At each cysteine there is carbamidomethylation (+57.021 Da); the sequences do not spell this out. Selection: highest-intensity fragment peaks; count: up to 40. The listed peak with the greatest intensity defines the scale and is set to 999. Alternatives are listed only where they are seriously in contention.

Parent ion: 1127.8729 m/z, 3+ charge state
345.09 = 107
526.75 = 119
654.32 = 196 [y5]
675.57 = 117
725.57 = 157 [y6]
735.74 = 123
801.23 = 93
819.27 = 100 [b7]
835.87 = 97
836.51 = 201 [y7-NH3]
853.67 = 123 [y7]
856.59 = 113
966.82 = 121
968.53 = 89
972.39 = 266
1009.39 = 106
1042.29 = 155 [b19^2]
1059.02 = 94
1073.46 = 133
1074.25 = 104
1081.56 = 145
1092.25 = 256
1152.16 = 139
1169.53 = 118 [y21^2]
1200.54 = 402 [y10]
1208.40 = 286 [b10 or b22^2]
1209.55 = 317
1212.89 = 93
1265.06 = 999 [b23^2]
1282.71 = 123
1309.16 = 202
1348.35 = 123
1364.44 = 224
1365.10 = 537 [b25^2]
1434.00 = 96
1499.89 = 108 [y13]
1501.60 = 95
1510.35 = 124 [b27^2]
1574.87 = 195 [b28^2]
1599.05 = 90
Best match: SPLTICFPEYTGPNSFAEAVAYIQAQYESK (probable, 90%)
Mods: only the fixed ones
Calculated mass: 3380.5911 Da
Error: +1.7 ppm
Intensity explained: 51%
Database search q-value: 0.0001
Observed mass: 3380.597 Da

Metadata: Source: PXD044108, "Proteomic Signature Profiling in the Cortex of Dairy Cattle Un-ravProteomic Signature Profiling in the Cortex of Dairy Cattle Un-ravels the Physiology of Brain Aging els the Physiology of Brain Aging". Organism: Bos taurus. Conditions of this sample: material: brain cortex; health: healthy; treatment: aged (16-24 years). The protease used was trypsin. Instrument used: LTQ Orbitrap. Fragmentation used: CID. Fragment tolerance: 0.5 m/z.